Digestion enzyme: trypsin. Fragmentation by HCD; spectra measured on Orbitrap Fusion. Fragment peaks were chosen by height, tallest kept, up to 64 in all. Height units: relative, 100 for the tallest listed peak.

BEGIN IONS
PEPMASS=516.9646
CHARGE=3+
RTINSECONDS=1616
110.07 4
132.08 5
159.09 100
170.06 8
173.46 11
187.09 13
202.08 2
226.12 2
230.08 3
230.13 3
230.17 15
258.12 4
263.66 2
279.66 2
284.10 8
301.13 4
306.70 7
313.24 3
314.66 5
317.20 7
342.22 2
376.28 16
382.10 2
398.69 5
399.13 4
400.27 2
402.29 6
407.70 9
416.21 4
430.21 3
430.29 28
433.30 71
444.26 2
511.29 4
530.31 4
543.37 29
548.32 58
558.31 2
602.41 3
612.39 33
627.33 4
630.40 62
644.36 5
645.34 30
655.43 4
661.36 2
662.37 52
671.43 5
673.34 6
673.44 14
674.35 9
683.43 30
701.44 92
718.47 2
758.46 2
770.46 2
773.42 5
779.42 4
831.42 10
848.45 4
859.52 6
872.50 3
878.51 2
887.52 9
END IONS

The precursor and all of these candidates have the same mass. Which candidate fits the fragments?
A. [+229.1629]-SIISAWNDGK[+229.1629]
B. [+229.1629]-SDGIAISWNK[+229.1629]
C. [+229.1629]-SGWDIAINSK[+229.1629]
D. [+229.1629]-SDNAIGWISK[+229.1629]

Answer: A, [+229.1629]-SIISAWNDGK[+229.1629]. In terms of matched b and y ions, the counts are 11 for A, 2 for B, 2 for C and 2 for D.

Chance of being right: 99%
Matched peaks:
376.28: y1
433.30: y2
548.32: y3
662.37: y4
848.45: y5
317.20: b1
430.29: b2
543.37: b3
630.40: b4
701.44: b5
887.52: b6
530.31: y3-H2O
644.36: y4-H2O
645.34: y4-NH3
831.42: y5-NH3
416.21: y5-NH3++
612.39: b4-H2O
683.43: b5-H2O
402.29: a2
602.41: a4
673.44: a5
859.52: a6
511.29: prec-NH3+++
202.08: ND-CO internal
230.08: ND internal
230.13: AW-CO internal
258.12: AW internal
301.13: WN internal
159.09: W immonium
230.17: intact tag